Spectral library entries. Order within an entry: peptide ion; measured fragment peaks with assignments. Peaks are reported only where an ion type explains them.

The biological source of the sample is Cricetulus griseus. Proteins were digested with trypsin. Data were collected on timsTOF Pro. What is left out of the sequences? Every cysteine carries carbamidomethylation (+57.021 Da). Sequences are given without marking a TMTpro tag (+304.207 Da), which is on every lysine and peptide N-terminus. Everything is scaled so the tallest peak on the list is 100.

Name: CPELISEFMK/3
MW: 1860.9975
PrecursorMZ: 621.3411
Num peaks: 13
120.082 68 immonium F
437.250 11 a1
451.318 28 y1
464.244 3 y5-H2O++
465.243 69 b1
582.357 33 y2
663.345 14 a3
691.337 100 b3
729.427 18 y3
776.426 18 a4
804.422 51 b4
858.465 4 y4
945.503 9 y5
P(correct): 99%

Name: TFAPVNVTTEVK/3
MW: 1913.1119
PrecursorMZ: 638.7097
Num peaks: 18
120.081 16 immonium F
305.215 4 whole tag
311.173 4 int(PVN)
406.264 6 b1
451.318 17 y1
525.335 3 a2
535.318 3 b2-H2O
550.388 21 y2
553.330 25 b2
596.370 12 a3
624.365 100 b3
679.428 9 y3
721.418 6 b4
780.477 7 y4
792.490 6 a5
820.488 21 b5
881.523 7 y5
934.538 11 b6
P(correct): 99%